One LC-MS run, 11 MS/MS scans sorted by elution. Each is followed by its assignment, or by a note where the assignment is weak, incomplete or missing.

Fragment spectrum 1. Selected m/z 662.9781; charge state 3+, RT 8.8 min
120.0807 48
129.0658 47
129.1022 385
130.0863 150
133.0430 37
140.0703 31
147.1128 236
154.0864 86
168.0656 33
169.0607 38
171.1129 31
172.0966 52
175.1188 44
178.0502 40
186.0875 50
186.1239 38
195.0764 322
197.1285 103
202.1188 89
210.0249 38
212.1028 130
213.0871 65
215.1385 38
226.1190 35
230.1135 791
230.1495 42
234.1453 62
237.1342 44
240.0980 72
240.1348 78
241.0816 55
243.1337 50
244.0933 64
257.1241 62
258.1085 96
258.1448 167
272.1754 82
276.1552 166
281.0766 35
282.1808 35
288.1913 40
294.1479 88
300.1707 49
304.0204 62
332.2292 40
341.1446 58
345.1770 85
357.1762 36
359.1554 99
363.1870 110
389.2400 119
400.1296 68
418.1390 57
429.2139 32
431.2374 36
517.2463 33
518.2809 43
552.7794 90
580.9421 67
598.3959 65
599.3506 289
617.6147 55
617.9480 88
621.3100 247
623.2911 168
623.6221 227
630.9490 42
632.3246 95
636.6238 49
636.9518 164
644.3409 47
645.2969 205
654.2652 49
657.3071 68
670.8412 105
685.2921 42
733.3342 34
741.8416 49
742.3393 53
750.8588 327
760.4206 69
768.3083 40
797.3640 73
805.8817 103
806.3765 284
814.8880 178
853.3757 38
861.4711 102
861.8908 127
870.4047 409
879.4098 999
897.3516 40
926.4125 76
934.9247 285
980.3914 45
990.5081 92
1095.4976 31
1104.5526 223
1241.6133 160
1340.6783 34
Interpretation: TQEQC(+57.02)VHNETKNELEK [99%]
Explained peaks: {"879.4098": "y14++", "230.1135": "b2+", "870.4047": "y14-H2O++", "129.1022": "y1-H2O+", "750.8588": "y12++", "934.9247": "y15-NH3++", "806.3765": "y13-NH3++", "621.3100": "y10++", "147.1128": "y1+", "1104.5526": "y9+", "814.8880": "y13++", "258.1448": "y2-H2O+", "276.1552": "y2+", "1241.6133": "y10+", "130.0863": "y1-NH3+", "212.1028": "b2-H2O+", "389.2400": "y3+", "670.8412": "y11++", "805.8817": "y13-H2O++", "861.4711": "y7+", "359.1554": "b3+", "258.1085": "int. QE", "632.3246": "y5+", "990.5081": "y8+", "552.7794": "y9++", "202.1188": "a2+", "240.0980": "int. QE-H2O", "760.4206": "y6+", "400.1296": "int. EQC(+57.02)-H2O", "657.3071": "precursor-NH3+++", "213.0871": "b2-NH3+", "244.0933": "int. NE", "341.1446": "b3-H2O+", "418.1390": "int. EQC(+57.02)", "742.3393": "y12-NH3++", "243.1337": "int. EL", "980.3914": "b8-NH3+", "237.1342": "int. VH", "518.2809": "y4+", "230.1495": "int. TK", "215.1385": "int. EL-CO", "133.0430": "immonium C(cam)", "357.1762": "int. NEL", "431.2374": "y7++", "1340.6783": "y11+"}

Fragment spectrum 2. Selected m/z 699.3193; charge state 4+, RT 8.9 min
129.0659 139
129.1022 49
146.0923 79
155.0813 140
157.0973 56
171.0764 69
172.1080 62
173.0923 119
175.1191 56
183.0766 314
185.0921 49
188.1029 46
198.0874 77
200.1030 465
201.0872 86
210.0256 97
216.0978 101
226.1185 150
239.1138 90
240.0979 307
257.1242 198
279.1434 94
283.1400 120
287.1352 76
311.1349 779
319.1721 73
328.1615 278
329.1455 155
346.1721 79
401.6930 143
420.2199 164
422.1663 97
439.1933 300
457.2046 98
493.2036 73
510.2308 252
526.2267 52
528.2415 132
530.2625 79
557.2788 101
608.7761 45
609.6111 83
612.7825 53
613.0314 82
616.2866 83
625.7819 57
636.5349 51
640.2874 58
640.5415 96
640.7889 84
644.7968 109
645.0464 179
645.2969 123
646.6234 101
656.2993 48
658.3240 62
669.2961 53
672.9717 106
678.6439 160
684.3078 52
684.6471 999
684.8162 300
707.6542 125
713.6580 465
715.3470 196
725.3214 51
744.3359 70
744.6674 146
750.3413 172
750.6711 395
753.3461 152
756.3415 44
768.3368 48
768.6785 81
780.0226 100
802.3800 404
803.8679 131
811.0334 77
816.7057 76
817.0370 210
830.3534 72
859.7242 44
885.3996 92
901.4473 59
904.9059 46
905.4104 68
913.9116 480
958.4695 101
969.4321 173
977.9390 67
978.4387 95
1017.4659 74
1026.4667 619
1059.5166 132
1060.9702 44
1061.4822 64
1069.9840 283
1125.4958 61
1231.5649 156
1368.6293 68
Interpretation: EAQQAQSPQGYTHHGDTGVSGTHTGSR [99%]
Explained peaks: {"684.6471": "y20+++", "311.1349": "b3-H2O+", "1026.4667": "y20++", "913.9116": "y18++", "200.1030": "int. AQ", "713.6580": "y21+++", "802.3800": "y8+", "183.0766": "b2-H2O+", "439.1933": "b4-H2O+", "684.8162": "y14++", "1069.9840": "y21++", "328.1615": "int. AQQ", "510.2308": "b5-H2O+", "257.1242": "int. QQ", "715.3470": "y7+", "969.4321": "y19-NH3++", "420.2199": "y4+", "1231.5649": "y13+", "329.1455": "b3+", "753.3461": "y15++", "226.1185": "int. PQ", "401.6930": "y8++", "1059.5166": "y11+", "528.2415": "b5+", "803.8679": "y16++", "283.1400": "int. PQG", "173.0923": "a2+", "557.2788": "y5+", "958.4695": "y10+", "216.0978": "int. QS", "780.0226": "y23+++", "457.2046": "b4+", "978.4387": "y19++ iso1", "279.1434": "y5++", "885.3996": "y17++", "239.1138": "int. TH", "201.0872": "b2+", "616.2866": "y13++", "609.6111": "y18+++", "530.2625": "y11++", "198.0874": "int. QS-H2O", "287.1352": "int. AQS", "1017.4659": "y20-H2O++", "319.1721": "y3+", "744.3359": "y15-H2O++", "905.4104": "y18-H2O++ iso1", "1368.6293": "y14+", "977.9390": "y19++", "658.3240": "y6+", "172.1080": "int. AQ-CO", "1125.4958": "y22-NH3++", "901.4473": "y9+", "175.1191": "y1+", "157.0973": "int. GV", "684.3078": "int. PQGYTH", "725.3214": "b7-H2O+", "185.0921": "int. SP", "129.1022": "int. GV-CO", "656.2993": "b6+", "188.1029": "int. QS-CO", "904.9059": "y18-H2O++", "756.3415": "y22+++", "1060.9702": "y21-H2O++"}

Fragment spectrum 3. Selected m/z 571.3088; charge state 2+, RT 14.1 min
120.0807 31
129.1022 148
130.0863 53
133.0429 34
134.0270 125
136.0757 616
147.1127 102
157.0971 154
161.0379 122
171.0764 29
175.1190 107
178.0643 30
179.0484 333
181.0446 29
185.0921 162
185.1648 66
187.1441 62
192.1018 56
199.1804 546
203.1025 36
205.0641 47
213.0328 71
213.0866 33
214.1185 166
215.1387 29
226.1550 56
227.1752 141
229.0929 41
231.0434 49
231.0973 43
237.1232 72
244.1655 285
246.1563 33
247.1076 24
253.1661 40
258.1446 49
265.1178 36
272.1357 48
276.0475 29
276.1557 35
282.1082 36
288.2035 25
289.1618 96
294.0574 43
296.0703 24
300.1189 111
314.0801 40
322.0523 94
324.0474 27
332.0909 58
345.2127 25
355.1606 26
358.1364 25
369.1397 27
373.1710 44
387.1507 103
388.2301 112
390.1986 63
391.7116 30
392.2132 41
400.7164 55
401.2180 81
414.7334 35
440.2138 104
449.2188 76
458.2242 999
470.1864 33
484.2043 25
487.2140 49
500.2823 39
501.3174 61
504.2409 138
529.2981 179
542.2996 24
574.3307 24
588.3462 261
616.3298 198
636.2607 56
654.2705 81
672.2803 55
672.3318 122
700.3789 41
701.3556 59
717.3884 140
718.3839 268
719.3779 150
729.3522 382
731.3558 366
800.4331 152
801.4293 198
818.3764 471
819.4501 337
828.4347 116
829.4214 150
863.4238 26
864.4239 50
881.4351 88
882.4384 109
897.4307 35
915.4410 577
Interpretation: LLPSDSPSTPK [99%]
Explained peaks: {"458.2242": "y9++", "915.4410": "y9+", "199.1804": "a2+", "731.3558": "y7+", "244.1655": "y2+", "616.3298": "y6+", "529.2981": "y5+", "129.1022": "y1-H2O+", "227.1752": "b2+", "300.1189": "int. PSD", "387.1507": "int. PSDS", "147.1127": "y1+", "449.2188": "y9-H2O++", "226.1550": "y2-H2O+", "130.0863": "y1-NH3+", "373.1710": "int. SPST", "282.1082": "int. PSD-H2O", "897.4307": "y9-H2O+", "484.2043": "int. PSDSP", "345.2127": "y3+"}
Probable second peptide in the scan: C(+57.02)C(+57.02)TESLVNR, charge 2, m/z 569.75; its peaks: y1+ 175.1190, y2+ 289.1618, y3+ 388.2301, y4+ 501.3174, y5+ 588.3462, y6+ 717.3884

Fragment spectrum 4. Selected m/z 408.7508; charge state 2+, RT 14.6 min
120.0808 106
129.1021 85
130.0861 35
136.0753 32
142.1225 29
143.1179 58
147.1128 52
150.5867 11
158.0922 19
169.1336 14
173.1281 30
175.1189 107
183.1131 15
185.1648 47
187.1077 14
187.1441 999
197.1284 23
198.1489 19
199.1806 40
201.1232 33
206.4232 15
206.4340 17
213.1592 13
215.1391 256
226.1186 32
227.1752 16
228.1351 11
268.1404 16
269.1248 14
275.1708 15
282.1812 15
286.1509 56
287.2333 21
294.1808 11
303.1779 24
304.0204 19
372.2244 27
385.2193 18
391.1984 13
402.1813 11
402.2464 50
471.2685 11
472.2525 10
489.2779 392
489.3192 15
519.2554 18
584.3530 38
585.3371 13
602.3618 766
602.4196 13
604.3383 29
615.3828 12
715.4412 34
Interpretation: TLLSVQR [99%]
Explained peaks: {"187.1441": "a2+", "602.3618": "y5+", "489.2779": "y4+", "215.1391": "b2+", "175.1189": "y1+", "286.1509": "y2-NH3+", "402.2464": "y3+", "199.1806": "int. LL-CO", "584.3530": "y5-H2O+", "715.4412": "y6+", "201.1232": "int. LS", "173.1281": "int. LS-CO", "303.1779": "y2+", "197.1284": "b2-H2O+", "158.0922": "y1-NH3+", "385.2193": "y3-NH3+", "227.1752": "int. LL", "183.1131": "int. LS-H2O", "187.1077": "int. SV", "585.3371": "y5-NH3+", "228.1351": "int. VQ", "471.2685": "y4-H2O+", "472.2525": "y4-NH3+"}

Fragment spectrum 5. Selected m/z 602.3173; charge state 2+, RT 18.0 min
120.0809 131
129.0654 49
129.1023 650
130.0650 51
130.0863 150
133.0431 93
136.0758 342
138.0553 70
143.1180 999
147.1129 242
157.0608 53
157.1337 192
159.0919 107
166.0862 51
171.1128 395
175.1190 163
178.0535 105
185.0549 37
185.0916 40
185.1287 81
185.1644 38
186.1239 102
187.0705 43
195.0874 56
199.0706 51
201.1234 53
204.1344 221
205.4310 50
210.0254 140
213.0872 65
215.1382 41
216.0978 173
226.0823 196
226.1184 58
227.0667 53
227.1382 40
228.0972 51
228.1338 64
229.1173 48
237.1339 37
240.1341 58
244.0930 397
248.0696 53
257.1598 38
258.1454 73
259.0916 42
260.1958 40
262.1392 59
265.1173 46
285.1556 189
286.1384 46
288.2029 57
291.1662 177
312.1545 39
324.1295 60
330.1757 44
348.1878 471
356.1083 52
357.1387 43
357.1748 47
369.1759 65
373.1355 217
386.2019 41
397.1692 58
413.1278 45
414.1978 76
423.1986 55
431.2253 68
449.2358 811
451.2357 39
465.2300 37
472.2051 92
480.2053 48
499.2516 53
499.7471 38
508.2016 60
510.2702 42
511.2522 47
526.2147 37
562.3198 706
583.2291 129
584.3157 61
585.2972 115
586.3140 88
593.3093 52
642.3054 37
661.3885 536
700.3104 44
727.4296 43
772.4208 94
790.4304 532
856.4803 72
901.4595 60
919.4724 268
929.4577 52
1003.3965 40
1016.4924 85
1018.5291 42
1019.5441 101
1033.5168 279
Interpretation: GLNEEVITGSGK [99%]
Explained peaks: {"143.1180": "a2+", "449.2358": "y5+", "562.3198": "y6+", "129.1023": "y1-H2O+", "661.3885": "y7+", "790.4304": "y8+", "348.1878": "y4+", "244.0930": "int. NE", "171.1128": "b2+", "1033.5168": "y10+", "919.4724": "y9+", "147.1129": "y1+", "204.1344": "y2+", "373.1355": "int. NEE", "226.0823": "int. NE-H2O", "285.1556": "b3+", "291.1662": "y3+", "216.0978": "int. NE-CO", "130.0863": "y1-NH3+", "186.1239": "y2-H2O+", "772.4208": "y8-H2O+", "472.2051": "int. NEEV", "1016.4924": "y10-NH3+", "414.1978": "b4+", "431.2253": "y5-H2O+", "228.1338": "int. LN", "901.4595": "y9-H2O+", "397.1692": "b4-NH3+", "201.1234": "int. EV-CO", "593.3093": "precursor-H2O++", "229.1173": "int. EV", "357.1748": "int. LNE", "330.1757": "y4-H2O+", "259.0916": "int. EE", "215.1382": "int. IT", "386.2019": "a4+", "451.2357": "y9-H2O++", "257.1598": "a3+", "642.3054": "b6+", "526.2147": "b5-NH3+"}

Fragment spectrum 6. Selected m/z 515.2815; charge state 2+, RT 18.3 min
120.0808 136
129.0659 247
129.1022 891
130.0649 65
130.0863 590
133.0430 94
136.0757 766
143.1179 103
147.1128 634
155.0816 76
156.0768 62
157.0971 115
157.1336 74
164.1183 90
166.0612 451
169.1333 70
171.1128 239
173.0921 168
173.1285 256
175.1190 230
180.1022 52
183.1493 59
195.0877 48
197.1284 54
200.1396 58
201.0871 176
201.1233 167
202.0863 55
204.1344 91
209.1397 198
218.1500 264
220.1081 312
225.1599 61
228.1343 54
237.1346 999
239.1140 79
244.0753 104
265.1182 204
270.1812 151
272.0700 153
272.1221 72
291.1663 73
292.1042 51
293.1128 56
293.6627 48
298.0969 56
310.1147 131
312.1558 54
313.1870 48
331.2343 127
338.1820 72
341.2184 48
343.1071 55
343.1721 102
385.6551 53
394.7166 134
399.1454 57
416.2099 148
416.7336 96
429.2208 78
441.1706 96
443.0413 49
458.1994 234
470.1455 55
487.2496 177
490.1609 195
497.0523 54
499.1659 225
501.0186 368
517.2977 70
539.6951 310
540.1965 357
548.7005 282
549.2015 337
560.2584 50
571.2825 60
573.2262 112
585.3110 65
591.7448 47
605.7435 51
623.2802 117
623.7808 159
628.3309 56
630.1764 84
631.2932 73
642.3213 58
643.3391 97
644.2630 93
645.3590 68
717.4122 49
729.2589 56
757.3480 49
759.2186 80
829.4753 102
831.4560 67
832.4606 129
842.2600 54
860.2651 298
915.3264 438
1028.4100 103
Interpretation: AEALQEALGK [90%]
Explained peaks: {"129.1022": "y1-H2O+", "147.1128": "y1+", "130.0863": "y1-NH3+", "201.0871": "b2+", "173.0921": "a2+", "829.4753": "y8+", "204.1344": "y2+", "272.1221": "b3+", "517.2977": "y5+", "645.3590": "y6+", "628.3309": "y6-NH3+"}

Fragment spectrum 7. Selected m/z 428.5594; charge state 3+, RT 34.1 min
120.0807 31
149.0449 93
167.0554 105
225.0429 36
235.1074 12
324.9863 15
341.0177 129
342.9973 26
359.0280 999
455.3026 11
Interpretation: DFTELPHSPLK [60%] / none of these [40%]
Explained peaks: {"120.0807": "immonium F", "235.1074": "a2+"}

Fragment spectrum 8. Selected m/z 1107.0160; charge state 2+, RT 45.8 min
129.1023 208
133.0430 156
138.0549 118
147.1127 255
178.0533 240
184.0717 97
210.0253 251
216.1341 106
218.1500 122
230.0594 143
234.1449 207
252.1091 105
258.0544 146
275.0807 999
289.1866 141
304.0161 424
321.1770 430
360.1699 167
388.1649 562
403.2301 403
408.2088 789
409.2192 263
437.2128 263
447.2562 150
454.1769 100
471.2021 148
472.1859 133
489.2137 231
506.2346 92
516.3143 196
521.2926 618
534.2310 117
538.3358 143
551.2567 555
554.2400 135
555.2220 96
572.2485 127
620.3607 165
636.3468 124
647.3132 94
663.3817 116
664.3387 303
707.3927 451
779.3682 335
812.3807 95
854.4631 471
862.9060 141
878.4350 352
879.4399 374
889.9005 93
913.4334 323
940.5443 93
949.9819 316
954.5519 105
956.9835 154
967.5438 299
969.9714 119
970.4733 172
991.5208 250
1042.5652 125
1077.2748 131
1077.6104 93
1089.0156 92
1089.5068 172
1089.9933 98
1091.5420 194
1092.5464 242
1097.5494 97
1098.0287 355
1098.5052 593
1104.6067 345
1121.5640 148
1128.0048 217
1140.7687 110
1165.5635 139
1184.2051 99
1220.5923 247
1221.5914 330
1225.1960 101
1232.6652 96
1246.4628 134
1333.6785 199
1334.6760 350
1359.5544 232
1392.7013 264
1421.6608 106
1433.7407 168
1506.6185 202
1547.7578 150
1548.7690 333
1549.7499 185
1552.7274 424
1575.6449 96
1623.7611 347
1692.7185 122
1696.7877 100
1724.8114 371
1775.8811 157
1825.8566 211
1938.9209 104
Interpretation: C(+57.02)NLTTAC(+57.02)C(+57.02)QHLFSVLSSSK [99%]
Explained peaks: {"275.0807": "b2+", "408.2088": "y4+", "521.2926": "y5+", "1098.5052": "precursor-NH3++", "388.1649": "b3+", "854.4631": "y8+", "707.3927": "y7+", "321.1770": "y3+", "1552.7274": "y13+", "1724.8114": "y15+", "1623.7611": "y14+", "1104.6067": "y10+", "913.4334": "y16++", "967.5438": "y9+", "1392.7013": "y12+", "147.1127": "y1+", "1359.5544": "b11+", "489.2137": "b4+", "1825.8566": "y16+", "129.1023": "y1-H2O+", "234.1449": "y2+", "1506.6185": "b12+", "970.4733": "y17++ iso1", "360.1699": "a3+", "620.3607": "y6+", "133.0430": "a1+", "471.2021": "b4-H2O+", "258.0544": "b2-NH3+", "862.9060": "y15++", "1246.4628": "b10+", "472.1859": "b4-NH3+", "572.2485": "b5-H2O+", "1692.7185": "b14+", "969.9714": "y17++", "216.1341": "y2-H2O+", "1938.9209": "y17+", "1232.6652": "y11+", "1575.6449": "b13-H2O+", "812.3807": "y14++"}
Probable second peptide in the scan: LGEHNIDVLEGNEQFINAAK, charge 2, m/z 1106.06; its peaks: y2+ 218.1500, y3+ 289.1866, y4+ 403.2301, b4+ 437.2128, y5+ 516.3143, b5+ 551.2567, y6+ 663.3817, b6+ 664.3387, b7+ 779.3682, b8+ 878.4350, b9+ 991.5208, y10+ 1091.5420, y11+ 1220.5923, y12+ 1333.6785

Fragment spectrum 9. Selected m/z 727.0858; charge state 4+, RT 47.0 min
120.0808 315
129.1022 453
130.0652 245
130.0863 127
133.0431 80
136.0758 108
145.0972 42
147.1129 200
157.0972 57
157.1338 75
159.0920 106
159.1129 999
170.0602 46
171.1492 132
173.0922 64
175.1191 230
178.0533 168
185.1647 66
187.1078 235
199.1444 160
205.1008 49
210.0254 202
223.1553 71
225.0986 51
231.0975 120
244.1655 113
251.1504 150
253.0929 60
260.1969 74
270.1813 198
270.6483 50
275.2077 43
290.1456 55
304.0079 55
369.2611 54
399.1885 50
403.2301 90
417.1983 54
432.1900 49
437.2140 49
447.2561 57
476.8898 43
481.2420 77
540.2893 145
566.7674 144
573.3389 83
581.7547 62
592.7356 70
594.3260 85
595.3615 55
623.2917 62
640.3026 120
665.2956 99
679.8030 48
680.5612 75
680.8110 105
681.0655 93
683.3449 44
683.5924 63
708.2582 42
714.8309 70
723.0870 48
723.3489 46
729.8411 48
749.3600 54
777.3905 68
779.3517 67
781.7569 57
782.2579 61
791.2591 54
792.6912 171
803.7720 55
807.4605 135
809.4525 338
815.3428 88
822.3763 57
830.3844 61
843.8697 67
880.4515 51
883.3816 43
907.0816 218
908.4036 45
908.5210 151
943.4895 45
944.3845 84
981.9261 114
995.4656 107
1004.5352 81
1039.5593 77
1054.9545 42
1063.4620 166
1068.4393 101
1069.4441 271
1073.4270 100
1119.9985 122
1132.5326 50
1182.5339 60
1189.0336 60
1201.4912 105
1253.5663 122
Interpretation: SVTEIHLYFEEEVKQEEC(+57.02)DHLDR [90%]
Explained peaks: {"159.1129": "a2+", "120.0808": "immonium F", "187.1078": "b2+", "175.1191": "y1+", "907.0816": "y21+++", "792.6912": "y18+++", "1063.4620": "y16++", "540.2893": "y4+", "1119.9985": "y17++", "981.9261": "y15++", "136.0758": "immonium Y", "1201.4912": "y9+", "680.8110": "y21++++ iso1", "1073.4270": "y8+", "665.2956": "y10++", "681.0655": "y21++++ iso2", "403.2301": "y3+", "815.3428": "y6+", "944.3845": "y7+", "133.0431": "immonium C(cam)", "481.2420": "int. TEIH", "680.5612": "y21++++", "592.7356": "y9-NH3++", "714.8309": "y11++", "843.8697": "y13++", "779.3517": "y12++", "830.3844": "y19+++", "290.1456": "y2+", "417.1983": "b4+", "399.1885": "b4-H2O+", "270.6483": "y4++", "943.4895": "b8+", "476.8898": "y11+++", "1054.9545": "y16-NH3++"}

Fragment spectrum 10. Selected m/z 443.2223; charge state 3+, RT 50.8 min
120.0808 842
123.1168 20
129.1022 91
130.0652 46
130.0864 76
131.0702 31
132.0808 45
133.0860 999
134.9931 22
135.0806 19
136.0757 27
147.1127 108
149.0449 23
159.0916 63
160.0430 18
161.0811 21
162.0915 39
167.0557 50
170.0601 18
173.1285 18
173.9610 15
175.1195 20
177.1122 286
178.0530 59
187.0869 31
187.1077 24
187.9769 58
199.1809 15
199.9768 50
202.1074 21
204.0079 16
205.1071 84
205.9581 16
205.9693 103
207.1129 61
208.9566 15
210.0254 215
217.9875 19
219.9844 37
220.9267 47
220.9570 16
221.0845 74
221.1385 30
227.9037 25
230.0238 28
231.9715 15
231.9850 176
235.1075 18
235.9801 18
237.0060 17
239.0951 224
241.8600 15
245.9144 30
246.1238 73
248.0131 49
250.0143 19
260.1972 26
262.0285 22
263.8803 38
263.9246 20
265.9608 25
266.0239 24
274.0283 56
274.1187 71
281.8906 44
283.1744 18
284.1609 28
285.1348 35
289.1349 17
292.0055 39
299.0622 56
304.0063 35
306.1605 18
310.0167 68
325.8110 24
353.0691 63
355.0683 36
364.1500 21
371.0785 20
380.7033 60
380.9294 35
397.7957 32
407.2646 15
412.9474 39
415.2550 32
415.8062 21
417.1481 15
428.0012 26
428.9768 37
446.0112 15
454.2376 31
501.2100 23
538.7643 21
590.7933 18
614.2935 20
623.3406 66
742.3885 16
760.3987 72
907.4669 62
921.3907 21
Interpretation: FSWFHSEFLK [99%]
Explained peaks: {"120.0808": "immonium F", "147.1127": "y1+", "129.1022": "y1-H2O+", "130.0864": "y1-NH3+", "760.3987": "y6+", "623.3406": "y5+", "159.0916": "immonium W", "907.4669": "y7+", "207.1129": "a2+", "380.7033": "y6++", "454.2376": "y7++", "260.1972": "y2+", "501.2100": "int. FHSE", "538.7643": "y8-NH3++", "921.3907": "b7+", "364.1500": "int. SEF", "235.1075": "b2+", "590.7933": "y9++", "742.3885": "y6-H2O+", "407.2646": "y3+"}

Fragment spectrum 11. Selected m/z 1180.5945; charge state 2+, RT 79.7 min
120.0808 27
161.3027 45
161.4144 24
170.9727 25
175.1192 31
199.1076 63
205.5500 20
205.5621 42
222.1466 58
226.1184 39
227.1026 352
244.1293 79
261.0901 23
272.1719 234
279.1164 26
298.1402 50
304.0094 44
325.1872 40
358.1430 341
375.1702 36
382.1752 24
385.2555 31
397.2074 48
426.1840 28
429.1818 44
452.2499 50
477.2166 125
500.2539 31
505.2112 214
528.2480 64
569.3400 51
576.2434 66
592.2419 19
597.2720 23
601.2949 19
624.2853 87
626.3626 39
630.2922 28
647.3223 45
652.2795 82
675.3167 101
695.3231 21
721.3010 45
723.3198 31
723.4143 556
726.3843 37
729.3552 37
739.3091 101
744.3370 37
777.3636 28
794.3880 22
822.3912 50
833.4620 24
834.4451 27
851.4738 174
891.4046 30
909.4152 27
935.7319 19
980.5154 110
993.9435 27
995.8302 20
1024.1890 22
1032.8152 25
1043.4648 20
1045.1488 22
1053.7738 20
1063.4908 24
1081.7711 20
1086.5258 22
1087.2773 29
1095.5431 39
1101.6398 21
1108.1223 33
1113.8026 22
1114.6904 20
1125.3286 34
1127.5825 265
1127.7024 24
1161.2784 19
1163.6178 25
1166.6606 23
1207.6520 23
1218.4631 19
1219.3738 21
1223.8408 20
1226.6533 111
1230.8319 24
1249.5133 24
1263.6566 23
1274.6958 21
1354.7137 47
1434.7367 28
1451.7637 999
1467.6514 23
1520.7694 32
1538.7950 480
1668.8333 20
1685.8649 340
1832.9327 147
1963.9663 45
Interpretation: VAPEMFFSPQVFEQPGPSIPR [99%]
Explained peaks: {"1451.7637": "y13+", "723.4143": "y7+", "1538.7950": "y14+", "227.1026": "int. PE", "358.1430": "int. PEM", "1685.8649": "y15+", "1127.5825": "y10+", "272.1719": "y2+", "505.2112": "int. PEMF", "851.4738": "y8+", "1832.9327": "y16+", "1226.6533": "y11+", "980.5154": "y9+", "675.3167": "b6+", "739.3091": "int. PEMFFS", "652.2795": "int. PEMFF", "528.2480": "b5+", "199.1076": "int. PE-CO", "569.3400": "y5+", "298.1402": "int. APE", "452.2499": "int. PGPSI", "822.3912": "b7+", "397.2074": "b4+", "1354.7137": "y12+", "647.3223": "a6+", "1963.9663": "y17+", "429.1818": "int. APEM", "325.1872": "int. PQV", "226.1184": "int. PQ", "1095.5431": "y19++", "626.3626": "y6+", "726.3843": "y13++", "729.3552": "int. PQVFEQ", "500.2539": "a5+", "175.1192": "y1+", "385.2555": "y3+", "891.4046": "b8-H2O+", "426.1840": "int. MFF", "1434.7367": "y13-NH3+", "120.0808": "immonium F", "909.4152": "b8+", "834.4451": "y8-NH3+", "279.1164": "int. MF", "382.1752": "int. FFS", "833.4620": "y8-H2O+", "261.0901": "int. EM", "1086.5258": "y19-H2O++", "794.3880": "a7+", "1668.8333": "y15-NH3+", "601.2949": "int. PQVFE"}

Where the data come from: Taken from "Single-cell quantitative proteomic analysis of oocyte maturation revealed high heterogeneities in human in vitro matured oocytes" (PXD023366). Sample source (organism): Homo sapiens. Sample details: material: oocyte (single cell); time: metaphase II; treatment: in vitro maturation. Protein digestion was performed with trypsin. Spectra were recorded on Q Exactive HF using HCD fragmentation.